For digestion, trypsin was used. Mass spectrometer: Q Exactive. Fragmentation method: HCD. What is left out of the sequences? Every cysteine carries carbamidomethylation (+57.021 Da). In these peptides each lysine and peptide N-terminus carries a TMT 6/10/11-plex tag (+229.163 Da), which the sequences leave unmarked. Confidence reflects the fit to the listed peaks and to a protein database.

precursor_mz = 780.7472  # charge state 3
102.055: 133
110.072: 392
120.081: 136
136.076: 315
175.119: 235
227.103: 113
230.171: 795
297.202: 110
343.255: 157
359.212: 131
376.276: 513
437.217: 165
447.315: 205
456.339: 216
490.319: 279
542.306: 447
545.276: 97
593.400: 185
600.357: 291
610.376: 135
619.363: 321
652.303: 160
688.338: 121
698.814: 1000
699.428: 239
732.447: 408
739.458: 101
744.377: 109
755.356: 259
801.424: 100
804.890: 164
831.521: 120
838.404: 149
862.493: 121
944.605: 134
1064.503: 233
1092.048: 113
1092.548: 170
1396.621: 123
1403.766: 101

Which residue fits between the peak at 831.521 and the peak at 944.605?
Observed difference: 113.084. Matching residue: leucine or isoleucine (L/I). Residue mass: 113.084.

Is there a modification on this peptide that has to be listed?
No.

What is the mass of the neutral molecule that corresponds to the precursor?
2339.220 Da [(m/z − 1.00728) × 3].

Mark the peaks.
698.814 [b11++] | 230.171 [intact tag] | 376.276 [y1] | 732.447 [y4] | 619.363 [y3] | 136.076 [imm(Y)] | 490.319 [y2] | 755.356 [b12++] | 437.217 [b6++] | 804.890 [b13++] | 944.605 [y6] | 102.055 [imm(E)] | 359.212 [b1] | 1396.621 [b11] | 831.521 [y5] | 545.276 [b3]

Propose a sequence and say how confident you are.
EADRGDSGTYDLVLENK [90%]